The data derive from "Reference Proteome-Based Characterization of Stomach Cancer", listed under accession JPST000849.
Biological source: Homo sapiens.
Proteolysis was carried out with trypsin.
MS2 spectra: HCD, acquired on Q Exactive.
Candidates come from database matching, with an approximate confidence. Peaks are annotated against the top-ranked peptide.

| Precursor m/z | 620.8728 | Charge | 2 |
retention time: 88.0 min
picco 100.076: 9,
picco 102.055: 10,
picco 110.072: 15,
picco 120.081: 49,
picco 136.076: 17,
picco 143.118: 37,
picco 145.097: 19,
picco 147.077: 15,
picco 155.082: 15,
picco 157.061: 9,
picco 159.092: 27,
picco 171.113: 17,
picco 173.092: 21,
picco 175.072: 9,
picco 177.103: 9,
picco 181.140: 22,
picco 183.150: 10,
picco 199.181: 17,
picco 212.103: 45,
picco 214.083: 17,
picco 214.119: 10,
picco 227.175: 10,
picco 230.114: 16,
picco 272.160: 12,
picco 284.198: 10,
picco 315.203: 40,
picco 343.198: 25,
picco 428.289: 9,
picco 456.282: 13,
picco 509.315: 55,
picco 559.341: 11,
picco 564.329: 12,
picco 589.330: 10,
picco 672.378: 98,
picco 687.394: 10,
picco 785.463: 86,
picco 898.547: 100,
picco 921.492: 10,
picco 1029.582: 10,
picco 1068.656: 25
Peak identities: 136.076 (imm(Y)), 143.118 (internal GI-CO), 145.097 (a2), 155.082 (b2-H2O), 171.113 (internal GI), 173.092 (b2), 181.140 (y1), 199.181 (internal IL-CO), 212.103 (b3-H2O), 227.175 (internal IL), 230.114 (b3), 272.160 (internal TGI), 284.198 (internal GIL), 315.203 (a4), 343.198 (b4), 428.289 (a5), 456.282 (b5), 509.315 (y5), 672.378 (y6), 785.463 (y7), 898.547 (y8), 1068.656 (y10)
Matches:
#1 ATGILLYGLASR(+6.02): near certain, 99%
PTMs: a heavy SILAC label on R12; Precursor mass error: +2.3 ppm; Cleavages seen: 7 of 11; Source protein: Glutamine--tRNA ligase (QARS1, P47897); Residues: 51-62; Neutral mass: 1239.731 Da